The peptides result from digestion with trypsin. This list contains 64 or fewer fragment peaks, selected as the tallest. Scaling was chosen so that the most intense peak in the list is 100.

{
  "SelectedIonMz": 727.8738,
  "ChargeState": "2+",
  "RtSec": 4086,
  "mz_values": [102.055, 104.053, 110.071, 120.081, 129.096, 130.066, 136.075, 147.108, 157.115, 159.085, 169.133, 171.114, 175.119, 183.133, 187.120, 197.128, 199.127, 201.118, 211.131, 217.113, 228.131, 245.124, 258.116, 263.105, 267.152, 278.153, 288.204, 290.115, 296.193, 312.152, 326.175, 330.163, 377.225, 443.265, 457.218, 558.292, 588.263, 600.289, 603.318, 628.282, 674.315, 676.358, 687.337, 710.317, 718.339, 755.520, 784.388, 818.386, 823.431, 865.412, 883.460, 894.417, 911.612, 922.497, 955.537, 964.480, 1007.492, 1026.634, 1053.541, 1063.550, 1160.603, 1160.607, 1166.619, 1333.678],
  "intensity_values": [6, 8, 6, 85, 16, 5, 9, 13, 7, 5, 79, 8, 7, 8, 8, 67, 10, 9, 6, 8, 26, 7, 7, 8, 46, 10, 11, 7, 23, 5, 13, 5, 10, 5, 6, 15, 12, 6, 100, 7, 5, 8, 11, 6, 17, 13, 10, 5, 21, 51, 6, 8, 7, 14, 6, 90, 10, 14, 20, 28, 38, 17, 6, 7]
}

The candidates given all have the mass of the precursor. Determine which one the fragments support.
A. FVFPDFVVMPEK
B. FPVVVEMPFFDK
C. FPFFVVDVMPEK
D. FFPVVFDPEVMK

Candidate D. Match counts for b and y ions: 2 for A, 3 for B, 4 for C and 8 for D.

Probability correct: 0.99
Explained peaks:
y5: 603.318
y8: 964.480
imm. F: 120.081
internal-PV-CO: 169.133
internal-PV: 197.128
y7: 865.412
a2: 267.152
y10: 1160.603
y9: 1063.550
y6: 718.339
internal-PVVFD: 558.292
y2: 278.153
y3: 377.225
imm. M: 104.053
imm. E: 102.055
internal-FPVV: 443.265